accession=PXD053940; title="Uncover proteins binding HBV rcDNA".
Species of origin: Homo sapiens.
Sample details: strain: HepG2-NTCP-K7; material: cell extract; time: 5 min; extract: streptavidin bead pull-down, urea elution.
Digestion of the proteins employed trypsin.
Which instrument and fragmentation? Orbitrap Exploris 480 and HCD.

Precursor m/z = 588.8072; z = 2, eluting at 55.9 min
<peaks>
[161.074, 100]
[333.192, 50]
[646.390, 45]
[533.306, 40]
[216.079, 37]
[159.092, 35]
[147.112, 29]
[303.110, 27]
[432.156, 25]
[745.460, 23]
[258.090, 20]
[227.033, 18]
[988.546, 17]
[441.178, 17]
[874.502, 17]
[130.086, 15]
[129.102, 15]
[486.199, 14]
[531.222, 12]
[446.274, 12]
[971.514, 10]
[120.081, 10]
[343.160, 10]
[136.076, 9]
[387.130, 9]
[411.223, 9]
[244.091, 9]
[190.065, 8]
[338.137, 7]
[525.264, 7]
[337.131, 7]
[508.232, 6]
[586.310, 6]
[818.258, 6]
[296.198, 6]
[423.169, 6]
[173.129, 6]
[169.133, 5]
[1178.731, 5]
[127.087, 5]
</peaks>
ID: (cam)-MNEVISLWK
P(correct): 90%
PTMs: carbamidomethylation on the N-terminus
Elemental formula: C53H85N13O15S
Calculated monoisotopic mass: 1175.6009 Da
Mass error: -0.9 ppm
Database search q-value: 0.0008
From protein: Spectrin alpha chain, non-erythrocytic 1 (SPTAN1, Q13813)
Protein positions: 653-661
Protein's organism: Homo sapiens
Peak annotations:
y1-H2O	129.102
y1-NH3	130.086
y1	147.112
imm(W)	159.092
a1	161.074
int NE	244.091
b2	303.110
y2	333.192
int NEV	343.160
b3	432.156
y3	446.274
b4	531.222
y4	533.306
y5	646.390
y6	745.460
y7	874.502
y8-NH3	971.514
y8	988.546